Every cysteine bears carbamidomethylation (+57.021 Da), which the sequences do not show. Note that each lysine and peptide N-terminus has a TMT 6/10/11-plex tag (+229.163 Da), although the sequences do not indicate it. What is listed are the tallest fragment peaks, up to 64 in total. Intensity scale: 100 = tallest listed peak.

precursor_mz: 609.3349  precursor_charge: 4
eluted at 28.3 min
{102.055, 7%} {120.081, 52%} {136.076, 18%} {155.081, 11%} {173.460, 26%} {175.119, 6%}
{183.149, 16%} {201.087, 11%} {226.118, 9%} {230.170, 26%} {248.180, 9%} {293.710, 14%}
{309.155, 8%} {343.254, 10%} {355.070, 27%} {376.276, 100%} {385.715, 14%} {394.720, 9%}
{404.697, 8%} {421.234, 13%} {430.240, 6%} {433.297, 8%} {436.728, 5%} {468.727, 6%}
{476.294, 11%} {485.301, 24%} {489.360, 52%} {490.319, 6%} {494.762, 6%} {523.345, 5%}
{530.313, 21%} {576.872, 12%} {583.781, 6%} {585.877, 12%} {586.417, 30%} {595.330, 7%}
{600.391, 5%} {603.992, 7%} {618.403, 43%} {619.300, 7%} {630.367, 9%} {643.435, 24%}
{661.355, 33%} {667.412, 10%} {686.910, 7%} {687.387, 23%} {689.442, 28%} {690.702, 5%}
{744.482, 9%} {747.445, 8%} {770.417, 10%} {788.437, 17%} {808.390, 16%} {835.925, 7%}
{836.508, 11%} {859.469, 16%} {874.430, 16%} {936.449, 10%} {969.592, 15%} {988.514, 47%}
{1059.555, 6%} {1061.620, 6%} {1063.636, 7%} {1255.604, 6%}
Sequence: TAGAMM[Oxidation]QFTAPIPGATGPIK
Conf.: 98%
Calculated mass: 2433.3166 Da
Precursor error: -2.5 ppm
Intensity explained: 46%
Bond coverage: 11 of 19
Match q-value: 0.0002
From protein: Testis-expressed basic protein 1 (TSBP1, Q5SRN2)
Measured neutral mass: 2433.310 Da
Order not shown by the fragments: T1-A4, F8-A10, P11-I12, P13-A15
Peak assignments:
376.276	y1
489.360	y2
120.081	imm F
661.355	b5
586.417	y3
230.170	whole tag
485.301	y8^2
643.435	y4
530.313	b4
808.390	b6
969.592	y8
293.710	y3^2
476.294	y8-18^2
155.081	internal-PG
667.412	y12-18^2
936.449	b7
744.482	y5
226.118	internal-PGA
1255.604	b10
Probably mixed in: GLGTETAEFAELK, charge 3, m/z 608.68; its peaks: y3 618.403, b5 687.387, y4 689.442, b6 788.437, y5 836.508, b7 859.469, b8 988.514

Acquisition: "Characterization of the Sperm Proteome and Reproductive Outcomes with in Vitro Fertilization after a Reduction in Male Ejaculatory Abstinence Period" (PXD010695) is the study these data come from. organism=Homo sapiens. Sample details: material: sperm from semen; clinical group: normal. Protein digestion was performed with trypsin. MS instrument: Orbitrap Fusion | fragmentation: HCD.